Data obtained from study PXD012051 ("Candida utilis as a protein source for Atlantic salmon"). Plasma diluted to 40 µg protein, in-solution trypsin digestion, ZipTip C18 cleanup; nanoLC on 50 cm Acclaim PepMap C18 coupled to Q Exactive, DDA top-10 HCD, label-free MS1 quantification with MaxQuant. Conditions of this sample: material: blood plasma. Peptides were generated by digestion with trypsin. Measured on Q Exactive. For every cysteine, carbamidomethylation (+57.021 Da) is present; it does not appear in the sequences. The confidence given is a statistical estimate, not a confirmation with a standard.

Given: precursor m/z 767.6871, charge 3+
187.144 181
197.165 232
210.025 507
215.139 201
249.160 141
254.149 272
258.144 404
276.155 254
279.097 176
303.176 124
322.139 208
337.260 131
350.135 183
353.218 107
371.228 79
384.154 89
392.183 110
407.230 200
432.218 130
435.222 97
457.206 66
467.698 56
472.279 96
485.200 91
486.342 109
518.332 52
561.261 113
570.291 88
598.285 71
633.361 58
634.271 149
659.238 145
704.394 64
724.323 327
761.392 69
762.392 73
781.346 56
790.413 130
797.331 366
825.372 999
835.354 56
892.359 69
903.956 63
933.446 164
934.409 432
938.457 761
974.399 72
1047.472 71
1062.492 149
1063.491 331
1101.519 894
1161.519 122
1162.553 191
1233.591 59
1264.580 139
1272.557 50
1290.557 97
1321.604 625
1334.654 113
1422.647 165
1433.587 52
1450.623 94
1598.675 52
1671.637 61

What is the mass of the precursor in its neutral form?
Computed: 2300.039 Da. Method: (m/z − 1.00728) × 3.

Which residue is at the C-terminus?
Lysine (K)

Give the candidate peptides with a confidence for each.
KLIYDAFCENLHYNEDEK, 99%

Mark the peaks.
  276.155 y(2) +EK
  634.271 y(5) +NED
  797.331 y(6) +Y
  467.698 y(7)^2 +H
  1047.472 y(8) +L
  1161.519 y(9) +N
  1290.557 y(10) +E
  892.359 y(14)^2
  518.332 b(4)
  633.361 b(5) +D
  704.394 b(6) +A
  258.144 y(2)-H2O
  1272.557 y(10)-H2O
  337.260 b(3)-H2O
  350.135 internal YDA
  392.183 internal IYD
Another precursor seems to contribute: ITGYYITYEEAGR, 2+, precursor 768.37. Ions: b(2) 215.139, y(3) 303.176, y(4) 432.218, b(4) 435.222, y(5) 561.261, b(5) 598.285, y(6) 724.323, y(7) 825.372, y(8) 938.457, y(9) 1101.519, y(10) 1264.580, y(11) 1321.604, y(12) 1422.647